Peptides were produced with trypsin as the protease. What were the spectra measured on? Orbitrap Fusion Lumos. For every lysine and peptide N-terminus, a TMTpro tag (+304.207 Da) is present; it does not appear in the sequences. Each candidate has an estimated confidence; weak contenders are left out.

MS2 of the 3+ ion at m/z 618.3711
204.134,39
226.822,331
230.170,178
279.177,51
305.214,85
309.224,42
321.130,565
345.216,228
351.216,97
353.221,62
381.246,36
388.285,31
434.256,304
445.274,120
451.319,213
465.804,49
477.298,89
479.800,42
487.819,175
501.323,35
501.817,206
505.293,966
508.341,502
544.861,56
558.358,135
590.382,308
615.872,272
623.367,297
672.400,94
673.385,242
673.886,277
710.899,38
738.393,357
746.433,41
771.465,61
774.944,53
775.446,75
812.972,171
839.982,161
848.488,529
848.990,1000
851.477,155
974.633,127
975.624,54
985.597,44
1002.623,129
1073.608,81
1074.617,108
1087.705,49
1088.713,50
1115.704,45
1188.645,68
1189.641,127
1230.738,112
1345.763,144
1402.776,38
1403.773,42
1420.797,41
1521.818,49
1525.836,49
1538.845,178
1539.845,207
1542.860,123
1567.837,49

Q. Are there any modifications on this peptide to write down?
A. Modifications to report: none.

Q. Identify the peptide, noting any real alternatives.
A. LRDVTIIDDGK
Match probability: 99%

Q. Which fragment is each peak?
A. y1 (451.32); y2 (508.34); y3 (623.37); y4 (738.39); y5 (851.48); b3++ (345.22); b5++ (445.27); b6 (1002.62); b6++ (501.82); b7 (1115.70); b7++ (558.36); b8 (1230.74); b8++ (615.87); b9 (1345.76); b9++ (673.39); b10 (1402.78); b3-NH3 (672.40); b4-NH3 (771.47); b6-NH3 (985.60); a6 (974.63); whole tag (305.21); b9++ isotope (673.89); b10 isotope (1403.77)